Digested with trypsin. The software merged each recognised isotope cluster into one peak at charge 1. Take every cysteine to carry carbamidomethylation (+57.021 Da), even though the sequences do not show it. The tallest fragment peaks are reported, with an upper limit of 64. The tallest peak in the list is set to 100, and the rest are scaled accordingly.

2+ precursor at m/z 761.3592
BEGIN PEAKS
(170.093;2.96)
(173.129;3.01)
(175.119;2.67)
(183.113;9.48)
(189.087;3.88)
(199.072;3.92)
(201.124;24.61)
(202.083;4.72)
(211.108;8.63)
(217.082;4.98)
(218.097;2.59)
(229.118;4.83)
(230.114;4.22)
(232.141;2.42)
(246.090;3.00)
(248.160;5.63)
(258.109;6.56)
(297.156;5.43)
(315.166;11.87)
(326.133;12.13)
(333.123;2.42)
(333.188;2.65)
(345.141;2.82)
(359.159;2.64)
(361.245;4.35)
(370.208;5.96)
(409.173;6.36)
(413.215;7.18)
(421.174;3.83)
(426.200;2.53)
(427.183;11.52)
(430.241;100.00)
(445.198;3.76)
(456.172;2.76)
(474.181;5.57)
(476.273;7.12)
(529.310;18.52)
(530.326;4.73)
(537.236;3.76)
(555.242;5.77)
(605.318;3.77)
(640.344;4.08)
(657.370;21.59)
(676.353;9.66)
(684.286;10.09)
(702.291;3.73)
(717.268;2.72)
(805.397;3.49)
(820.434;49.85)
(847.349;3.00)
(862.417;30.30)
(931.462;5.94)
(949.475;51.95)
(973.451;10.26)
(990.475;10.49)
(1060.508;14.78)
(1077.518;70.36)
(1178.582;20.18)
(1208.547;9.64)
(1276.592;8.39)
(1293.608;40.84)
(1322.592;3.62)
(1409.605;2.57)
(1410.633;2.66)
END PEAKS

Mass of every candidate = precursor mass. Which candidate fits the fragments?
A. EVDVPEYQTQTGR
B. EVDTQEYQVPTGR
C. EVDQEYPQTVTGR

Final answer: B, EVDTQEYQVPTGR.

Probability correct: 0.99
Matched peaks: 175.119 [y1]; 232.141 [y2]; 333.188 [y3]; 430.241 [y4]; 529.310 [y5]; 657.370 [y6]; 820.434 [y7]; 949.475 [y8]; 1178.582 [y10]; 1293.608 [y11]; 229.118 [b2]; 445.198 [b4]; 702.291 [b6]; 413.215 [y4-NH3]; 640.344 [y6-NH3]; 931.462 [y8-H2O]; 1060.508 [y9-NH3]; 1276.592 [y11-NH3]; 211.108 [b2-H2O]; 326.133 [b3-H2O]; 427.183 [b4-H2O]; 555.242 [b5-H2O]; 684.286 [b6-H2O]; 847.349 [b7-H2O]; 201.124 [a2]; 189.087 [int(DT-CO)]; 199.072 [int(DT-H2O)]; 217.082 [int(DT)]; 230.114 [int(TQ)]; 258.109 [int(QE)]; 345.141 [int(DTQ)]; 359.159 [int(TQE)]; 421.174 [int(QEY)]; 474.181 [int(DTQE)]